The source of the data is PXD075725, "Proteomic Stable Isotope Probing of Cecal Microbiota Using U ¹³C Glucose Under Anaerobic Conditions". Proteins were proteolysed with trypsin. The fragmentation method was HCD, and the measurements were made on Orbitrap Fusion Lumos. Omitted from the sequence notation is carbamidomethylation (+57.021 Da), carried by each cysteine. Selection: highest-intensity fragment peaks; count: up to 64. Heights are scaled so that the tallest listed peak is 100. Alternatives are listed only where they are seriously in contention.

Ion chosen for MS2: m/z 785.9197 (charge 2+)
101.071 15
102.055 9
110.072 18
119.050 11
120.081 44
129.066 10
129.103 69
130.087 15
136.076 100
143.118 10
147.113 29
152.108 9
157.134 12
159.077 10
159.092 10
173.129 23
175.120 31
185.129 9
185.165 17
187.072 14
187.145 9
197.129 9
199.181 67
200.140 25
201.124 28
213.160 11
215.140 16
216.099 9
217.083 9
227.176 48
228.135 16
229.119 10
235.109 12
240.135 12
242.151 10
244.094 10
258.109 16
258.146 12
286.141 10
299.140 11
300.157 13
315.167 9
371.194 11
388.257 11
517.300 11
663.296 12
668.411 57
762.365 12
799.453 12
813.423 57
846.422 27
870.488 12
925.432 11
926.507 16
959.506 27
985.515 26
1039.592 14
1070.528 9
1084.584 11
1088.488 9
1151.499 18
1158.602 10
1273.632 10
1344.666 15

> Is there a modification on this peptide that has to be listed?
No reportable modification.

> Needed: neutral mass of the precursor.
1569.825 Da, obtained as 2 × (m/z − 1.00728).

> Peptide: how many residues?
It has 14 residues.

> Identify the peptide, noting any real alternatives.
ILADAQLDDVELQK
Confidence: 0.99
Close rivals: none in contention

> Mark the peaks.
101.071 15 imm(Q)
102.055 9 imm(E)
110.072 18 unassigned
119.050 11 unassigned
120.081 44 unassigned
129.066 10 unassigned
129.103 69 y1-H2O
130.087 15 y1-NH3
136.076 100 unassigned
143.118 10 unassigned
147.113 29 y1
152.108 9 unassigned
157.134 12 unassigned
159.077 10 unassigned
159.092 10 unassigned
173.129 23 unassigned
175.120 31 unassigned
185.129 9 unassigned
185.165 17 unassigned
187.072 14 unassigned
187.145 9 unassigned
197.129 9 unassigned
199.181 67 a2
200.140 25 unassigned
201.124 28 unassigned
213.160 11 unassigned
215.140 16 unassigned
216.099 9 unassigned
217.083 9 unassigned
227.176 48 b2
228.135 16 unassigned
229.119 10 unassigned
235.109 12 unassigned
240.135 12 unassigned
242.151 10 unassigned
244.094 10 unassigned
258.109 16 internal ADA
258.146 12 y2-NH3
286.141 10 unassigned
299.140 11 unassigned
300.157 13 internal LAD
315.167 9 unassigned
371.194 11 internal ELQ
388.257 11 y3
517.300 11 y4
663.296 12 unassigned
668.411 57 unassigned
762.365 12 unassigned
799.453 12 unassigned
813.423 57 unassigned
846.422 27 y7
870.488 12 unassigned
925.432 11 unassigned
926.507 16 unassigned
959.506 27 y8
985.515 26 unassigned
1039.592 14 unassigned
1070.528 9 unassigned
1084.584 11 unassigned
1088.488 9 unassigned
1151.499 18 unassigned
1158.602 10 y10
1273.632 10 y11
1344.666 15 y12
Probably co-isolated: VSQFALLPQGQVER, 2+, precursor 786.43. Ions: 175.12 [y1]; 315.17 [b3]; 813.42 [y7]; 926.51 [y8]; 1039.59 [y9]